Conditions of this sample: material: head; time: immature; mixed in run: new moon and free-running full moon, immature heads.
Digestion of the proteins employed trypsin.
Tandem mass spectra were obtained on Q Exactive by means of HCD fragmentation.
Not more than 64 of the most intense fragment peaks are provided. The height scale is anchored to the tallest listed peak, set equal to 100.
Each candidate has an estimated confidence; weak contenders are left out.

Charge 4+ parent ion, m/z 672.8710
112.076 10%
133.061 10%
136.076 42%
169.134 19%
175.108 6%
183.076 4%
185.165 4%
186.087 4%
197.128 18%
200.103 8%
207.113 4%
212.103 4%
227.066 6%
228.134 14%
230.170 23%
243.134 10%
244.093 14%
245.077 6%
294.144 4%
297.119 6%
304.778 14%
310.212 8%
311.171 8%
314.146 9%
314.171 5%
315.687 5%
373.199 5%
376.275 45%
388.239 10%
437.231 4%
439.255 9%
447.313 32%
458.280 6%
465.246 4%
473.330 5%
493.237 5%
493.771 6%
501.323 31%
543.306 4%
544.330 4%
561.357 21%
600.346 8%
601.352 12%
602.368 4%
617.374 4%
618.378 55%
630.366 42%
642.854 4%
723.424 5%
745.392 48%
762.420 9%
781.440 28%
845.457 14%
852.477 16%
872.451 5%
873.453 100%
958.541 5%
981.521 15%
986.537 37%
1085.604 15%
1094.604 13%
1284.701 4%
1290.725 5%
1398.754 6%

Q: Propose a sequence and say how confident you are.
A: (+229.16)-GTLEDQIVQANPVLEAYGNAK(+229.16) (0.99)

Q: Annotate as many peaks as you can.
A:
136.076 → immonium Y
169.134 → internal PV-CO
186.087 → internal AN
197.128 → internal PV
200.103 → internal QA
212.103 → internal NP
227.066 → internal ED-H2O
228.134 → internal VQ
230.170 → whole tag
243.134 → internal LE
244.093 → internal DQ
245.077 → internal ED
310.212 → internal PVL
311.171 → internal NPV
314.146 → internal QAN
314.171 → internal LEA
376.275 → y1
388.239 → b2
439.255 → internal PVLE
447.313 → y2
473.330 → a3
501.323 → b3
544.330 → y3-NH3
561.357 → y3
601.352 → y4-NH3
602.368 → a4
618.378 → y4
630.366 → b4
745.392 → b5
781.440 → y5
845.457 → a6
852.477 → y6
873.453 → b6
958.541 → a7
981.521 → y7
986.537 → b7
1085.604 → b8
1094.604 → y8
1284.701 → b10
1290.725 → y10
1398.754 → b11

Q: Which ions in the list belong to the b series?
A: b2, b3, b4, b5, b6, b7, b8, b10 and b11.

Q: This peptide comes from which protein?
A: Myosin (A0A023PPQ5), residues 213 to 233 (shared; other genes: 1).

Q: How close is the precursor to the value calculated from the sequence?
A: The m/z calculates to 672.8707, so the error is +0.5 ppm.